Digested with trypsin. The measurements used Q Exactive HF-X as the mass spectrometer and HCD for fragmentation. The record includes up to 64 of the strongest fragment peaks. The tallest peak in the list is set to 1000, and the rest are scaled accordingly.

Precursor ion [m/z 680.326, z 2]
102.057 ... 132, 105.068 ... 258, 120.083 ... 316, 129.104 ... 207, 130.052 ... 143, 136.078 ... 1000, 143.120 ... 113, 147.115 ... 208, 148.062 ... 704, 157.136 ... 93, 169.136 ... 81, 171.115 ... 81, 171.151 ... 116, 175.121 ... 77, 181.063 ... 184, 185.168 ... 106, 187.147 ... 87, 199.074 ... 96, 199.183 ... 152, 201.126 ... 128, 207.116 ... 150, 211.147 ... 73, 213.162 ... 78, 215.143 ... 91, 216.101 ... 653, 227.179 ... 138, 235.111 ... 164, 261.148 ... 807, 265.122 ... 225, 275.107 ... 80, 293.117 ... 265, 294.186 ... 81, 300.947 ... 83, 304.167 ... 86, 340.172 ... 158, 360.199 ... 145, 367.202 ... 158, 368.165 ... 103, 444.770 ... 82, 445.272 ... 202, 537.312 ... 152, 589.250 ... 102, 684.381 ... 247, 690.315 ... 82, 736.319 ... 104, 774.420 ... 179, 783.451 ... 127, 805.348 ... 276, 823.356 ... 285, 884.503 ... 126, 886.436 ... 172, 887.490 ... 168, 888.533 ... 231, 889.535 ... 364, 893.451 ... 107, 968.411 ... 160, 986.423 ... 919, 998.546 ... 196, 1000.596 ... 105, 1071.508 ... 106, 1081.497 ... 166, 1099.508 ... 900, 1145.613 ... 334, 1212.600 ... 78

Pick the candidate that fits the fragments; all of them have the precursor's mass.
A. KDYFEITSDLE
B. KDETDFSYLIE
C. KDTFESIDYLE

B
Count the b and y ions that match: 4 for A, 9 for B and 4 for C.

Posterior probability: 99%
Fragment assignments: {"148.062": "y1", "261.148": "y2", "886.436": "y7", "589.250": "b5", "736.319": "b6", "823.356": "b7", "986.423": "b8", "1099.508": "b9", "1212.600": "b10", "130.052": "y1-H2O", "805.348": "b7-H2O", "968.411": "b8-H2O", "1081.497": "b9-H2O", "1071.508": "a9", "199.183": "LI-CO internal", "207.116": "FS-CO internal", "227.179": "LI internal", "235.111": "FS internal", "102.057": "immonium E", "120.083": "immonium F", "136.078": "immonium Y"}
Apparently also in the isolation window: SQFNTVFGIGYK, charge 2, m/z 680.86; its peaks: y1 147.115, b2 216.101, y3 367.202, y5 537.312, y6 684.381, y7 783.451, y8 884.503, y9 998.546, y10 1145.613